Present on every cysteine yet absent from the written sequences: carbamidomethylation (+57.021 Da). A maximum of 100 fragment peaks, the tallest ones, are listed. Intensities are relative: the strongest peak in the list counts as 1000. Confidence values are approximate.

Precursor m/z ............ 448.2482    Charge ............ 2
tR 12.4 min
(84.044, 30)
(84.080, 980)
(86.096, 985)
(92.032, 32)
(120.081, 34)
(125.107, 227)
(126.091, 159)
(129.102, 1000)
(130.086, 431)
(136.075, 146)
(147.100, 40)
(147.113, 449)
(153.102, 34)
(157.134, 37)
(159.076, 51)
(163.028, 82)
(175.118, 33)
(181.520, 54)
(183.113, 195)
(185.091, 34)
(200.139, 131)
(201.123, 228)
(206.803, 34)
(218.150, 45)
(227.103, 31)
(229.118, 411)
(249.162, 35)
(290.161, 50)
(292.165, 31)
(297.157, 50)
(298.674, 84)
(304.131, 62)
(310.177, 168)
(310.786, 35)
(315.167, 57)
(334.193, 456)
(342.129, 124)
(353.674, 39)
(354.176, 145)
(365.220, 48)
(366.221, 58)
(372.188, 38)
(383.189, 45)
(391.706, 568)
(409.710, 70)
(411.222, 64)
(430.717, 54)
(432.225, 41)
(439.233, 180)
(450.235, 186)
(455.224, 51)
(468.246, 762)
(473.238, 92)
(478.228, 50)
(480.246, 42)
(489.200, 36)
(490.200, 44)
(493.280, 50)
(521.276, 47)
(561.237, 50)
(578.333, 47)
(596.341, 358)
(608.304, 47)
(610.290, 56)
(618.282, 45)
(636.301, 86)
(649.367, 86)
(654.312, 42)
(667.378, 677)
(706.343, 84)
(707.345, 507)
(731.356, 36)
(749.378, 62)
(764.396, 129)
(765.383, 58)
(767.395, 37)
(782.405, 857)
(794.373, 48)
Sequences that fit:
1. LDAKGTYK 99%
PTMs: none | Calculated monoisotopic mass: 894.4811 Da | Precursor neutral mass: 894.482 Da | Order not shown by the fragments: none
Peaks accounted for: y1+ = 147.113; y2+ = 310.177; y3+ = 411.222; y4+ = 468.246; y5+ = 596.341; y5++ = 298.674; y6+ = 667.378; y6++ = 334.193; y7+ = 782.405; y7++ = 391.706; b2+ = 229.118; b7+ = 749.378; y1-H2O+ = 129.102; y1-NH3+ = 130.086; y2-H2O+ = 292.165; y4-H2O+ = 450.235; y5-H2O+ = 578.333; y5-NH3++ = 290.161; y6-H2O+ = 649.367; y7-H2O+ = 764.396; y7-NH3+ = 765.383; y7-NH3++ = 383.189; a2+ = 201.123; int GT = 159.076; int AK = 200.139; int DAK = 315.167; int DAKG = 372.188; Imm-K-NH3 = 84.080; Imm-L/I = 86.096; Imm-Y = 136.075

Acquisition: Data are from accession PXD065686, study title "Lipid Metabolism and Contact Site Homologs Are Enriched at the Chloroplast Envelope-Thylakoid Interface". The material is from Lathyrus oleraceus. Conditions of this sample: material: chloroplast membrane fraction; extract: sucrose gradient membrane fraction, in-gel tryptic digest. The peptides result from digestion with trypsin. These spectra were measured on Orbitrap Eclipse.